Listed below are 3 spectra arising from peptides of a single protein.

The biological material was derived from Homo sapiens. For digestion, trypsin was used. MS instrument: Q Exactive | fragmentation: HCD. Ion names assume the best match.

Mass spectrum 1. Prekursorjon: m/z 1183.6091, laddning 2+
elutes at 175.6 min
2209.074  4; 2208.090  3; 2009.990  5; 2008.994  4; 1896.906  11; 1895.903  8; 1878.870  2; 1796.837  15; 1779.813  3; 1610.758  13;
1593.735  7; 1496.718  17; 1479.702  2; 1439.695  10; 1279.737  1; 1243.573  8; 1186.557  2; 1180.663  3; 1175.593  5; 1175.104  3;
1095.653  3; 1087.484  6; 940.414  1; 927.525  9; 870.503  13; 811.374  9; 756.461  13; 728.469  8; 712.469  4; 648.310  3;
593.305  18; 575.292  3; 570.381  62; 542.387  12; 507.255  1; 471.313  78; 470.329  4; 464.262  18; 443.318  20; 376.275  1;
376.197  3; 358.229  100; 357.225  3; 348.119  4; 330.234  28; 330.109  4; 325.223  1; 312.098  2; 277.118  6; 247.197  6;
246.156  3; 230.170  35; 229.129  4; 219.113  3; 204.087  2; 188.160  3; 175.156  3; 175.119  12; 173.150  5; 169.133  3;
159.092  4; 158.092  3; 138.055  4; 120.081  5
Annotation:
- y1 +R, 175.119
- y2 +A, 246.156
- y4 +AF, 464.262
- y5 +E, 593.305
- y6 +W[+31.9898], 811.374
- y7 +E, 940.414
- y8 +F, 1087.484
- y9 +V, 1186.557
- y10 +G, 1243.573
- y12 +PV, 1439.695
- y13 +G, 1496.718
- y14 +N, 1610.758
- y15 +W, 1796.837
- y16 +V, 1895.903
- y17 +I, 2008.994
- b1 +[+229.1629]-Q, 358.229
- b2 +I, 471.313
- b3 +V, 570.381
- b4 +W, 756.461
- b5 +N, 870.503
- b6 +G, 927.525
- b9 +PVG, 1180.663
- b10 +V, 1279.737
- y1-NH3, 158.092
- y2-NH3, 229.129
- y3-NH3, 376.197
- y5-H2O, 575.292
- y13-NH3, 1479.702
- y14-NH3, 1593.735
- y15-NH3, 1779.813
- y16-NH3, 1878.870
- a1, 330.234
- a2, 443.318
- a3, 542.387
- a4, 728.469
- precursor-NH3++, 1175.104
- int AF, 219.113
- int FE, 277.118
- int EW[+31.9898]-H2O, 330.109
- int EW[+31.9898], 348.119
- Imm-F, 120.081
- Imm-W, 159.092
- intact tag, 230.170
- y16 isotope, 1896.906
- y17 isotope, 2009.990
Putative IDs:
  [+229.1629]-QIVWNGPVGVFEW[+31.9898]EAFAR 90%

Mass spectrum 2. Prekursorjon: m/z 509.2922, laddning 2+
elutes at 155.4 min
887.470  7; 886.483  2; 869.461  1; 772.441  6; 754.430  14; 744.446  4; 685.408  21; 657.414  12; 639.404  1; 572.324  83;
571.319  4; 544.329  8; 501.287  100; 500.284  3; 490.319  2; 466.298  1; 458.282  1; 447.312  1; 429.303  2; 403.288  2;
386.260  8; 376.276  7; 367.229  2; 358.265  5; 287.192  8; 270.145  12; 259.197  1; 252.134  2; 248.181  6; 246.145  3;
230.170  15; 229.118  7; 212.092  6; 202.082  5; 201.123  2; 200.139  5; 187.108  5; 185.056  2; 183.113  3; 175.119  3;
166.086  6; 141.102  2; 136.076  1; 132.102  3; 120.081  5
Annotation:
- y1 +I, 132.102
- y2 +N, 246.145
- b1 +[+229.1629]-G, 287.192
- b2 +V, 386.260
- b3 +D, 501.287
- b4 +A, 572.324
- b5 +L, 685.408
- b6 +S, 772.441
- b7 +N, 886.483
- y2-NH3, 229.118
- b6-H2O, 754.430
- b7-NH3, 869.461
- a1, 259.197
- a2, 358.265
- a4, 544.329
- a5, 657.414
- a6, 744.446
- precursor-H2O++, 500.284
- int LS-H2O, 183.113
- int LS, 201.123
- int SN, 202.082
- intact tag, 230.170
Putative IDs:
  [+229.1629]-GVDALSNI 99%

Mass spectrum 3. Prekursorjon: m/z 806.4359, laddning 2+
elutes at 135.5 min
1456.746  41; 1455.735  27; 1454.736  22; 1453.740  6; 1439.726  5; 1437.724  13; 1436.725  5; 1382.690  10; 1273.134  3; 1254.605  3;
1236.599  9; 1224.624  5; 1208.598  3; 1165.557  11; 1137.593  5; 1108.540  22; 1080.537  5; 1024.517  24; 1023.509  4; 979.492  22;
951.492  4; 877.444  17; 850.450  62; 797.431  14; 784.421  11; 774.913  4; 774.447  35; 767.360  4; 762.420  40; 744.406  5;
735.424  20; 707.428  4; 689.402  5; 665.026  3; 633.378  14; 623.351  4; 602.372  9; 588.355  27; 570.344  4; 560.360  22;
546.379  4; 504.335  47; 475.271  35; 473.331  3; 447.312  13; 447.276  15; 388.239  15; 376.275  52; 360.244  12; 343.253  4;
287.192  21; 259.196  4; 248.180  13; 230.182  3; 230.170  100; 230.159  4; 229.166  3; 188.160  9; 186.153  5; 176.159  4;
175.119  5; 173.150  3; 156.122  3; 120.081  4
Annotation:
- y1 +K[+229.1629], 376.275
- y2 +A, 447.312
- y3 +G, 504.335
- y4 +E, 633.378
- y5 +E, 762.420
- y6 +D, 877.444
- y7 +F, 1024.517
- y8 +L, 1137.593
- y9 +S, 1224.624
- b1 +[+229.1629]-G, 287.192
- b2 +T, 388.239
- b3 +S, 475.271
- b4 +L, 588.355
- b5 +F, 735.424
- b6 +D, 850.450
- b7 +E, 979.492
- b8 +E, 1108.540
- b9 +G, 1165.557
- b10 +A, 1236.599
- y5-H2O, 744.406
- b4-H2O, 570.344
- a1, 259.196
- a2, 360.244
- a3, 447.276
- a4, 560.360
- a5, 707.428
- a7, 951.492
- a8, 1080.537
- a10, 1208.598
- precursor-H2O++, 797.431
- Imm-F, 120.081
- intact tag, 230.170
Putative IDs:
  [+229.1629]-GTSLFDEEGAK[+229.1629] 99%

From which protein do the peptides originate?
Phosphoglycerate kinase 1 (PGK1, P00558).

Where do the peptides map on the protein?
GTSLFDEEGAK (254-264), QIVWNGPVGVFEWEAFAR (333-350), GVDALSNI (410-417).

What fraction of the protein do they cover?
Of the 417 residues in the protein, the peptides cover 37, or 9%.